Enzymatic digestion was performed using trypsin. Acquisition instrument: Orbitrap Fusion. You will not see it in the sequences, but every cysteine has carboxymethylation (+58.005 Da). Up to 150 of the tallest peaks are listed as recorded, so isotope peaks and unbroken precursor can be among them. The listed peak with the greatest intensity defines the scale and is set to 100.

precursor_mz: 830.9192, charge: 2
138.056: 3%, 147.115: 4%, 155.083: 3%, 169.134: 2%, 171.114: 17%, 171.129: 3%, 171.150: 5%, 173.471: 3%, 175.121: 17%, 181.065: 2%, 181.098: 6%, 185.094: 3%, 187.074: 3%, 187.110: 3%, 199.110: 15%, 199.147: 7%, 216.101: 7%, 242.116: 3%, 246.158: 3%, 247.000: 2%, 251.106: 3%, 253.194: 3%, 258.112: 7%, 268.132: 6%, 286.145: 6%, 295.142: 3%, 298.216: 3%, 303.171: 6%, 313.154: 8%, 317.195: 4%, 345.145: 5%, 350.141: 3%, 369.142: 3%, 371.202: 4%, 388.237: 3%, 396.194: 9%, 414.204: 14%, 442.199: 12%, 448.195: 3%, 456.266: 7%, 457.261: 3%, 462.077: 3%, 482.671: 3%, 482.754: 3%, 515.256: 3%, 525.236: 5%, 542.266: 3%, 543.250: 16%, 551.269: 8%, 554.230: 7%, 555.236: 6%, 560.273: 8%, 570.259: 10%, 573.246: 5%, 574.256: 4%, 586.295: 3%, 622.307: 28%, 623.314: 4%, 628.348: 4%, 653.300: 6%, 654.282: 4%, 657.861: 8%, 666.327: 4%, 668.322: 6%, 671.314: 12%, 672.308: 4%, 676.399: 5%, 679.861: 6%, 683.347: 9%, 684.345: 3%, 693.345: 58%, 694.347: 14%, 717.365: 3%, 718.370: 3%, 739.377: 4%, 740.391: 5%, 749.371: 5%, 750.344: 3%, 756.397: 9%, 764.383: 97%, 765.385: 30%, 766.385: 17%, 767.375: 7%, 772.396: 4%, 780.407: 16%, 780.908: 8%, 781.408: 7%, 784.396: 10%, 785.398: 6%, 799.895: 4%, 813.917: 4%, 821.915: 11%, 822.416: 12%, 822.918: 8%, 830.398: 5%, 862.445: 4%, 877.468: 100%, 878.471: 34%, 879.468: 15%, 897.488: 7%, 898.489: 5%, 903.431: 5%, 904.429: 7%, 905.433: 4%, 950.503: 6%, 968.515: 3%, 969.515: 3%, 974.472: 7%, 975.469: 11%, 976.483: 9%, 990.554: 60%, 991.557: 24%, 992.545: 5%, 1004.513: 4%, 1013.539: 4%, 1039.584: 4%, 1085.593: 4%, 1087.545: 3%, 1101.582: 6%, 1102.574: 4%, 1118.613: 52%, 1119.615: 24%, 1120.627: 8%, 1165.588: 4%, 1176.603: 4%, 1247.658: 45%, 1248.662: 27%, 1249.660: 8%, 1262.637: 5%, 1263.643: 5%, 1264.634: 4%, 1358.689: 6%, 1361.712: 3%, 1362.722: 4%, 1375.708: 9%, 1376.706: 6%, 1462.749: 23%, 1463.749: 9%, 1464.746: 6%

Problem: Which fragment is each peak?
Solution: 175.12 [y1 +R], 246.16 [y2 +A], 317.20 [y3 +A], 388.24 [y4 +A], 551.27 [y5 +M(diox)], 622.31 [y6 +A], 693.35 [y7 +A], 764.38 [y8 +A], 877.47 [y9 +L], 990.55 [y10 +L], 1118.61 [y11 +Q], 1247.66 [y12 +E], 1375.71 [y13 +Q], 1462.75 [y14 +S], 780.41 [y15²⁺ +P], 199.11 [b2 +TP], 286.15 [b3 +S], 414.20 [b4 +Q], 543.25 [b5 +E], 671.31 [b6 +Q], 784.40 [b7 +L], 897.49 [b8 +L], 968.52 [b9 +A], 1101.58 [y11-NH3], 1358.69 [y13-NH3], 181.10 [b2-H2O], 268.13 [b3-H2O], 396.19 [b4-H2O], 525.24 [b5-H2O], 653.30 [b6-H2O], 654.28 [b6-NH3], 767.38 [b7-NH3], 950.50 [b9-H2O], 171.11 [a2], 515.26 [a5], 756.40 [a7], 185.09 [internal PS], 216.10 [internal SQ], 258.11 [internal QE], 295.14 [internal PSQ-H2O], 298.22 [internal LLA], 313.15 [internal PSQ], 345.15 [internal SQE], 442.20 [internal PSQE], 570.26 [internal PSQEQ], 683.35 [internal PSQEQL], 623.31 [y6 iso1], 684.35 [internal PSQEQL iso1], 694.35 [y7 iso1], 765.39 [y8 iso1], 766.39 [y8 iso2], 780.91 [y15²⁺ iso1], 781.41 [y15²⁺ iso2], 785.40 [b7 iso1], 878.47 [y9 iso1], 879.47 [y9 iso2], 898.49 [b8 iso1], 969.52 [b9 iso1], 991.56 [y10 iso1], 1119.62 [y11 iso1], 1120.63 [y11 iso2], 1248.66 [y12 iso1], 1249.66 [y12 iso2], 1376.71 [y13 iso1], 1463.75 [y14 iso1], 1464.75 [y14 iso2]

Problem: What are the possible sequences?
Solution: TPSQEQLLAAAM(diox)AAAR (prob. 0.90)